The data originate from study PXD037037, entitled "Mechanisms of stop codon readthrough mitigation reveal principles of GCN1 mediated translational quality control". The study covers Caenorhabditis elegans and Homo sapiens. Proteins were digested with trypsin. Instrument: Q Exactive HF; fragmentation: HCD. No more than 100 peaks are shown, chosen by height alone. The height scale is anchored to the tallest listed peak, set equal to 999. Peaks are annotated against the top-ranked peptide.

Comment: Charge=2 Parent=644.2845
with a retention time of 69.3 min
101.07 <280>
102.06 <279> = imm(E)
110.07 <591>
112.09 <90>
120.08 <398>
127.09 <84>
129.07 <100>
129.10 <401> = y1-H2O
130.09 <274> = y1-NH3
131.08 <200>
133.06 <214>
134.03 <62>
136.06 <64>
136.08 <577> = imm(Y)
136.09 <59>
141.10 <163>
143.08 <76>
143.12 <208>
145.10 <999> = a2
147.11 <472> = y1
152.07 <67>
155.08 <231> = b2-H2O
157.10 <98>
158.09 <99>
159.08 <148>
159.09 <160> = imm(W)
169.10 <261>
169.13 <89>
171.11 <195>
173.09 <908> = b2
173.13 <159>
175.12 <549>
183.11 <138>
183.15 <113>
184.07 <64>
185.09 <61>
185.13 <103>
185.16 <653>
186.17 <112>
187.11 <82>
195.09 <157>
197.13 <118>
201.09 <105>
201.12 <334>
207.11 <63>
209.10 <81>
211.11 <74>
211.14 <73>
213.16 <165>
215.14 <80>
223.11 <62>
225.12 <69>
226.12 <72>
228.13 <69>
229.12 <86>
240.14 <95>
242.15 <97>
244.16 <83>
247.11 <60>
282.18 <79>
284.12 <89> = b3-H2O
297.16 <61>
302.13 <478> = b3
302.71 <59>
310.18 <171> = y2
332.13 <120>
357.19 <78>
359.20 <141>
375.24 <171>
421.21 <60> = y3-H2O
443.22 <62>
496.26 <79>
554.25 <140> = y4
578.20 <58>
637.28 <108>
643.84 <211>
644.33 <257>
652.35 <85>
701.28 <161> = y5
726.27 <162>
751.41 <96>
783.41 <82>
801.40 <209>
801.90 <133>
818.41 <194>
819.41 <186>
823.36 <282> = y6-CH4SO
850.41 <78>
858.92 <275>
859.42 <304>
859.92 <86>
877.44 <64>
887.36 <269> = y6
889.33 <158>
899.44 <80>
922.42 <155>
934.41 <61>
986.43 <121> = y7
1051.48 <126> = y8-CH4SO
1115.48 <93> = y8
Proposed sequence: TAEVWM[+15.9949]DEYK
Confidence: 99%
Also possible: nothing close
Modified residues: oxidation on M6
Molecular formula: C57H82N12O20S
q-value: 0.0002
Observed mass: 1286.554 Da